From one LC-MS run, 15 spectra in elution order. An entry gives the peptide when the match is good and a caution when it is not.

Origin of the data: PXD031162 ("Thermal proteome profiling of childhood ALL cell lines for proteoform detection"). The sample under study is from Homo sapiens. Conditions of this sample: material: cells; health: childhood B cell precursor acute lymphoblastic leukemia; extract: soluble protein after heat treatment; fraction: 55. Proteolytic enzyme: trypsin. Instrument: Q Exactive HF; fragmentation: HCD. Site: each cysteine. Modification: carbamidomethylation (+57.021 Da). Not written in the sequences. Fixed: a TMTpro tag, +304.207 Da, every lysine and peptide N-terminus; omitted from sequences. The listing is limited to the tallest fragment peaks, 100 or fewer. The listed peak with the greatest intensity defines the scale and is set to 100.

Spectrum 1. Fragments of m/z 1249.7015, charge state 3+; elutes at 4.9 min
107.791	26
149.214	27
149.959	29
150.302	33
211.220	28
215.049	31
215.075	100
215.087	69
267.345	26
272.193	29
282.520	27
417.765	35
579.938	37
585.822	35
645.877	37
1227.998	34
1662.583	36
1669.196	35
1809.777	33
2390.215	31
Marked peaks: none made
Peptide call: no confident match

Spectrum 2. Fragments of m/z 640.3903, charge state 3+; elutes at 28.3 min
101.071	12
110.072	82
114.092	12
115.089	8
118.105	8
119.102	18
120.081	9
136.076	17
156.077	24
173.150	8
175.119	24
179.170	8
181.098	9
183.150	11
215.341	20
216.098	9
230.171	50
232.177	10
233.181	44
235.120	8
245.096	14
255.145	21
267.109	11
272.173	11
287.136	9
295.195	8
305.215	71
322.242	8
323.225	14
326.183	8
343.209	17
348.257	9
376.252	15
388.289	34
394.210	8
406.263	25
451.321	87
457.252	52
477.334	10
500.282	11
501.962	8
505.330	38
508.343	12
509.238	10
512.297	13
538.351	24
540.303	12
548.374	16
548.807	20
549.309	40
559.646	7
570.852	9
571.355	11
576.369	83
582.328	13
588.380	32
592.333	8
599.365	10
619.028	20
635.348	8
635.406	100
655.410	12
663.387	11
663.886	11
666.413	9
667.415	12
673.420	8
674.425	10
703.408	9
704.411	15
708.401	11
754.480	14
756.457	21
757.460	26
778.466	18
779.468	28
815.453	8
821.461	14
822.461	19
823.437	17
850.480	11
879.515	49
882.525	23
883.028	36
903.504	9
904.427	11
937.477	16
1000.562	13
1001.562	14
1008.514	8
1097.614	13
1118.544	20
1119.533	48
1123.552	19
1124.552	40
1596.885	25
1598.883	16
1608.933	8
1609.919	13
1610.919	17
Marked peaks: none made
Peptide call: unknown

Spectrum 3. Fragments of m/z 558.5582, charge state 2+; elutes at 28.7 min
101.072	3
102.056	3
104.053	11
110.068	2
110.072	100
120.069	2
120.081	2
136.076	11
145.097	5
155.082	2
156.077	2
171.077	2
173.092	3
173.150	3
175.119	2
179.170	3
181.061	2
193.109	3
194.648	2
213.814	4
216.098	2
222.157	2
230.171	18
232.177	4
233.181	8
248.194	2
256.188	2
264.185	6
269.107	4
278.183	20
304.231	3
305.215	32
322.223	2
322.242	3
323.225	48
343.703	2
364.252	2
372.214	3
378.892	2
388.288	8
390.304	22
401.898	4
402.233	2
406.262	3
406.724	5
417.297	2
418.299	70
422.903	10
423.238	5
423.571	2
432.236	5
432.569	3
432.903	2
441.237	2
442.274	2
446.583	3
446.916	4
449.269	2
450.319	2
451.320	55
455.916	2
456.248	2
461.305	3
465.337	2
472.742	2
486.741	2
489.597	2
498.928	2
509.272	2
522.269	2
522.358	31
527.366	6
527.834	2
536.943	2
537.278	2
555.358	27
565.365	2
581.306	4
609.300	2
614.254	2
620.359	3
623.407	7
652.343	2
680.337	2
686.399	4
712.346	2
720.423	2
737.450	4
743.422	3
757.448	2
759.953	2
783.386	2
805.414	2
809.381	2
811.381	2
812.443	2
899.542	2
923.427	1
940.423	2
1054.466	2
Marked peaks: none made
Peptide call: no peptide assigned

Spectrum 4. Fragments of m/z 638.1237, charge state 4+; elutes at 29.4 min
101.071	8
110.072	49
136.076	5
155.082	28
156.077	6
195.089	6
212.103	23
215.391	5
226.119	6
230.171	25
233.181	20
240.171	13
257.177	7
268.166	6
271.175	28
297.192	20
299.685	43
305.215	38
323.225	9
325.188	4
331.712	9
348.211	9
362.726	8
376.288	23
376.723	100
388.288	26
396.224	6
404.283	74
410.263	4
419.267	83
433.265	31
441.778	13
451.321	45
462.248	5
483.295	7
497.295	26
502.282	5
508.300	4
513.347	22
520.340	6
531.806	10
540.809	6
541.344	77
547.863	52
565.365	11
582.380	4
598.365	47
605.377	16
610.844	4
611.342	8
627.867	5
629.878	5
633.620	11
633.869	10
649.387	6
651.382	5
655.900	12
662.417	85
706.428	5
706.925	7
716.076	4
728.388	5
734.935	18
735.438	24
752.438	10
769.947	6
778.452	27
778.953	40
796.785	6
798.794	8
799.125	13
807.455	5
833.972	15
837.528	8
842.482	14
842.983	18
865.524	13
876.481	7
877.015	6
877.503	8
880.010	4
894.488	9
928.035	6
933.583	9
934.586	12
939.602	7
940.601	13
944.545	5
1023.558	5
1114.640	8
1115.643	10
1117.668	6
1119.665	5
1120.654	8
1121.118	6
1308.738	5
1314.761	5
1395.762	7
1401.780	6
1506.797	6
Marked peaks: none made
Peptide call: unidentified

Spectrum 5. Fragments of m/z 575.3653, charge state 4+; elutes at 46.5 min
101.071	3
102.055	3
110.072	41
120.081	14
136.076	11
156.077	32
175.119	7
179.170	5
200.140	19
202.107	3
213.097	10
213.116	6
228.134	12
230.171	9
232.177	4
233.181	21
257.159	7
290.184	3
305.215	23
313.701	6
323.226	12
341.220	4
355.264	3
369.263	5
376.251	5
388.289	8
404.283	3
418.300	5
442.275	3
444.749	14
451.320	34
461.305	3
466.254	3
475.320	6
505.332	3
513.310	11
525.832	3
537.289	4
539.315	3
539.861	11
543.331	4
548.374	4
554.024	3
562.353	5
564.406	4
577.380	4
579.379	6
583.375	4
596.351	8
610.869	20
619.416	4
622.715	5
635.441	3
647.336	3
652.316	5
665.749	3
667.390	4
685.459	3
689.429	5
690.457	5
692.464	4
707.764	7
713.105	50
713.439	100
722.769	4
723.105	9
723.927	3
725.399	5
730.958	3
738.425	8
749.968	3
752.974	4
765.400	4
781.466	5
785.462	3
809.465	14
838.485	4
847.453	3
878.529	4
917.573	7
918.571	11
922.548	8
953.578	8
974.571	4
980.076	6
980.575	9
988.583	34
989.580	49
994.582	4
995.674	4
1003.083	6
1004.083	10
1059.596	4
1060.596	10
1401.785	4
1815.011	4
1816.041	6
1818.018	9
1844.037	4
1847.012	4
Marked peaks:
y1 +K 451.32
y2 +Q 579.38
y3 +L 692.46
y5 +GE 878.53
y8(2+) +SVR 610.87
y11(2+) +IID 781.47
b1(2+) +K 369.26
b4(2+) +IID 539.86
b5(2+) +S 583.38
y2-17 562.35
b8-17(2+) 730.96
Imm-Q 101.07
Imm-E 102.06
tag ion 305.22
Peptide call: KIIDSVRGELQK, strong
Share of listed intensity explained: 14%

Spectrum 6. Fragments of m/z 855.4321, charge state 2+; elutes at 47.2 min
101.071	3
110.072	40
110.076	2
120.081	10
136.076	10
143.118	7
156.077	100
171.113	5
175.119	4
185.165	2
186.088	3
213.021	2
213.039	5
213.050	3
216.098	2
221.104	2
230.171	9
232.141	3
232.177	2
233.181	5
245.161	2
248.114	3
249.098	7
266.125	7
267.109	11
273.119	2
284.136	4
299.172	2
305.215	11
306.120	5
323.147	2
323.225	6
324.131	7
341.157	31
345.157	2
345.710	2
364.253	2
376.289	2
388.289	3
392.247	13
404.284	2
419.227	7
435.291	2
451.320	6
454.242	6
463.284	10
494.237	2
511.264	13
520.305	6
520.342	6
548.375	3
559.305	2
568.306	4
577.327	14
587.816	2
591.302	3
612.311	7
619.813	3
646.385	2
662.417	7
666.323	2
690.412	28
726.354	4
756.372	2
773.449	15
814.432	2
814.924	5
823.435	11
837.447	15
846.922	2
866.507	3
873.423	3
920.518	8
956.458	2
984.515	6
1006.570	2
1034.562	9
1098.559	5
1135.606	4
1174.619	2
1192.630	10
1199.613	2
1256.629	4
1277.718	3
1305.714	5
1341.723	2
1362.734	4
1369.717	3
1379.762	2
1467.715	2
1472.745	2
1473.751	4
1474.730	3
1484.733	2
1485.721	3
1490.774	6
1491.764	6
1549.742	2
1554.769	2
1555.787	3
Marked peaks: none made
Peptide call: none found

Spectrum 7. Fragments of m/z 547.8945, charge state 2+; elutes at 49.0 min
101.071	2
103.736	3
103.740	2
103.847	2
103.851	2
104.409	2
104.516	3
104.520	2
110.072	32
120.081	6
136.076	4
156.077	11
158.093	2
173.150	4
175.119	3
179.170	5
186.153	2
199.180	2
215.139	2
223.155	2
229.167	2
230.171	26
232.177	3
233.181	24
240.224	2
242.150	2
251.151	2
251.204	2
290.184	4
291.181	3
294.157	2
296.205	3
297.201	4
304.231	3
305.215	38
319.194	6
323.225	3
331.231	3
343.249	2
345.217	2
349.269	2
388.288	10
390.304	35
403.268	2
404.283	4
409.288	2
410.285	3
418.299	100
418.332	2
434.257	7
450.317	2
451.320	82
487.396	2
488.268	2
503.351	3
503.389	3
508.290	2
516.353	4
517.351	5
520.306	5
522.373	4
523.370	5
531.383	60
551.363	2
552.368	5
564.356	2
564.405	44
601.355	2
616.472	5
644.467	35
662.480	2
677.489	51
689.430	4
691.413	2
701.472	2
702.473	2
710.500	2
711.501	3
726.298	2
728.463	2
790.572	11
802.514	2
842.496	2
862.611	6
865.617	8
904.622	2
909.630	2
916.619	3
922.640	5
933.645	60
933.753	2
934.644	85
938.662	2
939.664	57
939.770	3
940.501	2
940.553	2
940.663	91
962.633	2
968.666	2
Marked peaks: none made
Peptide call: no reliable match

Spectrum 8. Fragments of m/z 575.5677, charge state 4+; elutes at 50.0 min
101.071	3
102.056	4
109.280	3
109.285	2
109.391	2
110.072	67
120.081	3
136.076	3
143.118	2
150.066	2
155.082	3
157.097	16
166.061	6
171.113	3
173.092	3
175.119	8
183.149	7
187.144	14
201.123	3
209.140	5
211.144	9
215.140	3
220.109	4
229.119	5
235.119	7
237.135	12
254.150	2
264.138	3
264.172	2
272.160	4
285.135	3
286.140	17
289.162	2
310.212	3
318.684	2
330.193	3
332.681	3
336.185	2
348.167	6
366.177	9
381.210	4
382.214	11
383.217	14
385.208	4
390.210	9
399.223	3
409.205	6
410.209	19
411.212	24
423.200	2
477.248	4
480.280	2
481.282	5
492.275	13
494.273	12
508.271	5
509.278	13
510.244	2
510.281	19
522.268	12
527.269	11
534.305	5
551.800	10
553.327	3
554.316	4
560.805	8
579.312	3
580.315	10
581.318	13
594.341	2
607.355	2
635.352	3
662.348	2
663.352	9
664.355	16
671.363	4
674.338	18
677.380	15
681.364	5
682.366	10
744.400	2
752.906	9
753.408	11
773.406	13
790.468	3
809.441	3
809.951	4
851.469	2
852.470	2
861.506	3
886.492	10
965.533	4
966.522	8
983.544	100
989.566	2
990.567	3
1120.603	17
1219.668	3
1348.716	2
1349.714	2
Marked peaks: none made
Peptide call: no confident match

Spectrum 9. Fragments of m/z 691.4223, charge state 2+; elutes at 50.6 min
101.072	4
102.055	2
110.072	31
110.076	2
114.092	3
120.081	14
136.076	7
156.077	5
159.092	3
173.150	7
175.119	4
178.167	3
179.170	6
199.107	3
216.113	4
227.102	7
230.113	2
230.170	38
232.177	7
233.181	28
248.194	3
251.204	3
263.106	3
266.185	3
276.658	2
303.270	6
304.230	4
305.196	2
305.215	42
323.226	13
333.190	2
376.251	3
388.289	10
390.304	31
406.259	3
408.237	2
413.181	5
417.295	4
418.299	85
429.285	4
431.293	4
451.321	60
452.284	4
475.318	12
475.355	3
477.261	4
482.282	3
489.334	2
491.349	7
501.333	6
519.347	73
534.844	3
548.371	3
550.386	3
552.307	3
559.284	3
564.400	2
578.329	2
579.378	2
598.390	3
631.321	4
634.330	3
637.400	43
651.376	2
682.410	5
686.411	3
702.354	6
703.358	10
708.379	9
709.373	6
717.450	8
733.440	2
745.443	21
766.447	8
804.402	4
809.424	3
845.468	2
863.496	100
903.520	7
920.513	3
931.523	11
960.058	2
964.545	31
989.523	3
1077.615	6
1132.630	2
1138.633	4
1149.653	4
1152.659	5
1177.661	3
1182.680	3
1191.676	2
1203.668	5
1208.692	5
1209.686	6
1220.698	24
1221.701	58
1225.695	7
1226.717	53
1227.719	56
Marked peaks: none made
Peptide call: unassigned

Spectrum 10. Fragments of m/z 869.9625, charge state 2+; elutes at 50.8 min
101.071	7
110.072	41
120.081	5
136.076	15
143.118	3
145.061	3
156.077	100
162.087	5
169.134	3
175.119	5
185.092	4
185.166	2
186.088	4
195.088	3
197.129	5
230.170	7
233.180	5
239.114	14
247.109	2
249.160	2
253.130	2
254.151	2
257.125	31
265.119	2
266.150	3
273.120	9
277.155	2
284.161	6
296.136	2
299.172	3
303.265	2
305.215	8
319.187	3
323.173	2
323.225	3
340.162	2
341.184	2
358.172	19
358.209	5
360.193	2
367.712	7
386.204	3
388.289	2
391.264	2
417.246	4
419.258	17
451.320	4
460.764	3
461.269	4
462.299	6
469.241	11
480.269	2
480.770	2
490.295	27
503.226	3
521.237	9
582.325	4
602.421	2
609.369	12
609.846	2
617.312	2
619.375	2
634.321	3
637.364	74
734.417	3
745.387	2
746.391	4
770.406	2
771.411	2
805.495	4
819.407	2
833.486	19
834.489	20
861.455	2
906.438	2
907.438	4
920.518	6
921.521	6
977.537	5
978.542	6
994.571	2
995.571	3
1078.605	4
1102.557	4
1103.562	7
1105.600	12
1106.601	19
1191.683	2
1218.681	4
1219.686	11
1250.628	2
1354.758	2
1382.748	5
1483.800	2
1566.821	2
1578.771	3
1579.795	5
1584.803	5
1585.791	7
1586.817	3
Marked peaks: none made
Peptide call: none found

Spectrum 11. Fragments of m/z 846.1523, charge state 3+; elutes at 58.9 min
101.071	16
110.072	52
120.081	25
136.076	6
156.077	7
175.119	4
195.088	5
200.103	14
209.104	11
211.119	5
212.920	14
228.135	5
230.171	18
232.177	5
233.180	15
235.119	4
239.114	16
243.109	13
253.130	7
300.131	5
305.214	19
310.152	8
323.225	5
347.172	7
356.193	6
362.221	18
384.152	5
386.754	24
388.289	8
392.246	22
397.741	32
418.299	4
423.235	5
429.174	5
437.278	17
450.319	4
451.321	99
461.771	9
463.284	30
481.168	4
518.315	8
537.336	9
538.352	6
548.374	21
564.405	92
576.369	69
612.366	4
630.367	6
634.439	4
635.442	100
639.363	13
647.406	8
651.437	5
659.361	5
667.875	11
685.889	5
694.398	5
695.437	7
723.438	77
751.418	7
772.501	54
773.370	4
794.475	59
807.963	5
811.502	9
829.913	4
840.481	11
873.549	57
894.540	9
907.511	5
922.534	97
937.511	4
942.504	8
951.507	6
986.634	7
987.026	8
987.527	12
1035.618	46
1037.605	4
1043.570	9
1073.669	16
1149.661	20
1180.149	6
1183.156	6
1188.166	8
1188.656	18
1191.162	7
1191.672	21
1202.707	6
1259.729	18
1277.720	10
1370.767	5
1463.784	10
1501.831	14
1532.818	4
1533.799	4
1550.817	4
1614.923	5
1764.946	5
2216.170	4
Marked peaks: none made
Peptide call: unidentified

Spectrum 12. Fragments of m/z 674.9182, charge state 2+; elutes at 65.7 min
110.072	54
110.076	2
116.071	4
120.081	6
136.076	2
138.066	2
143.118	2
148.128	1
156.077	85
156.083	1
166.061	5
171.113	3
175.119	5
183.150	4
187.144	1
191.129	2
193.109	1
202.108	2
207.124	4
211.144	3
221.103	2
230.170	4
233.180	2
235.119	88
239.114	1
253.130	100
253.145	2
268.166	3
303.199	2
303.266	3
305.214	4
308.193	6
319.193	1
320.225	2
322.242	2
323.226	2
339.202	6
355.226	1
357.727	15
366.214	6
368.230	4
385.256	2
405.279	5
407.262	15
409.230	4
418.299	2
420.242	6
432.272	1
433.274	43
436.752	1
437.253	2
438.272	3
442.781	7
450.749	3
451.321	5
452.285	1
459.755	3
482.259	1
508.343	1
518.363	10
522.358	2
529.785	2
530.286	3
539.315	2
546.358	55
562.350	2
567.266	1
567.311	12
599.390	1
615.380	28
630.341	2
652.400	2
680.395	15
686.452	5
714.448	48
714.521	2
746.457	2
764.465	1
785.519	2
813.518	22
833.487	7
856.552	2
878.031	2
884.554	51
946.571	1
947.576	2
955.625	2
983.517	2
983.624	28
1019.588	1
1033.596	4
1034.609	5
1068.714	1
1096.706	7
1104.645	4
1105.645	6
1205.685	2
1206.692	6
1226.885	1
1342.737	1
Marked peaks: none made
Peptide call: none found

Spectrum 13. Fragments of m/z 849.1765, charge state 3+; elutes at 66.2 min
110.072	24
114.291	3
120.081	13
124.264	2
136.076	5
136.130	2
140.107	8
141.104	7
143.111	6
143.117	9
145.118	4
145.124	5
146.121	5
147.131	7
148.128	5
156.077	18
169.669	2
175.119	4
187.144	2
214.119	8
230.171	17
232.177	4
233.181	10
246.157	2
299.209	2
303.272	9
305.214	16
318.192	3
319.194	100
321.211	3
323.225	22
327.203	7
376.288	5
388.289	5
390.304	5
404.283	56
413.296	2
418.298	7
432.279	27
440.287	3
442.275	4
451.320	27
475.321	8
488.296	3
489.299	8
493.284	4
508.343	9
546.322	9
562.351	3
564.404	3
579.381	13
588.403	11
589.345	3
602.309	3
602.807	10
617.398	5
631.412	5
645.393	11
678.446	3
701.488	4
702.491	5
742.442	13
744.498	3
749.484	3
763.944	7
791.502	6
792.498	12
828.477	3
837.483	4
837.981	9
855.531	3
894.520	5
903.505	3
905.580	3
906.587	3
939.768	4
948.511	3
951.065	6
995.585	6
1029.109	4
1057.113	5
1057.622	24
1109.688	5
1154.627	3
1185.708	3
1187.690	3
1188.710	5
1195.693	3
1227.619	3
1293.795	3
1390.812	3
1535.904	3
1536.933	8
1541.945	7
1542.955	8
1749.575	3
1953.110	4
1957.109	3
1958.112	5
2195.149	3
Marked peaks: none made
Peptide call: unknown

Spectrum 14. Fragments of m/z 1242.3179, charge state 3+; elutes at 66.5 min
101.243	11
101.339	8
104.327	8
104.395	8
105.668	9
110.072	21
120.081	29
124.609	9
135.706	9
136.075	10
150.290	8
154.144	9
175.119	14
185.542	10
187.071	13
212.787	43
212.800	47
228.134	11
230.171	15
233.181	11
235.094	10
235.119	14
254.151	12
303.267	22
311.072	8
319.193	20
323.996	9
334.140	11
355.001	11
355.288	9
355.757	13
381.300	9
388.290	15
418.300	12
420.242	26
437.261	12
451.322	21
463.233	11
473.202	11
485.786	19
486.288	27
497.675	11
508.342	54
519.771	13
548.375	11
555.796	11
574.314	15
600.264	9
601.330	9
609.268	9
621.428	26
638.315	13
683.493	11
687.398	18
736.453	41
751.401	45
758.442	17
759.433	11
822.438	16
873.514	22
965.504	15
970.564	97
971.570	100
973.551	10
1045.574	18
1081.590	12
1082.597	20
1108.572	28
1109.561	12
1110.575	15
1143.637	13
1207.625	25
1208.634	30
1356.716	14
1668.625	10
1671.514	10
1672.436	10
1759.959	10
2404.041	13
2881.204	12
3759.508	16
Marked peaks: none made
Peptide call: unknown

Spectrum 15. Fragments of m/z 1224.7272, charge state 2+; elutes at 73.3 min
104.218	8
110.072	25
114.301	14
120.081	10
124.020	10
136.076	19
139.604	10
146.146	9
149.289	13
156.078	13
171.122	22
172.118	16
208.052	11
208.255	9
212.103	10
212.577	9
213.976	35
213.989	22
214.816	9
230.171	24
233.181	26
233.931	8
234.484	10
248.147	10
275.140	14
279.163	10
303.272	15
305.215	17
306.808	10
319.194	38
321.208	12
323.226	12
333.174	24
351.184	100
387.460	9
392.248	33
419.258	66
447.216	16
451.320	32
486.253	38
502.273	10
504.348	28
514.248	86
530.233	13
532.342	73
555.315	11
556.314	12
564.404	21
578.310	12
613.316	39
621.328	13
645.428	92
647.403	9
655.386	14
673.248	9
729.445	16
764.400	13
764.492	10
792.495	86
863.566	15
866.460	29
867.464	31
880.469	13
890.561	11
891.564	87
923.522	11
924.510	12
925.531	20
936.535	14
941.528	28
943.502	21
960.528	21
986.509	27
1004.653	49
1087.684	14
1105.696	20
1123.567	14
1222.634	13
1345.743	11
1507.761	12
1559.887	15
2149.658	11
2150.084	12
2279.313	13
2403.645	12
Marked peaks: none made
Peptide call: unassigned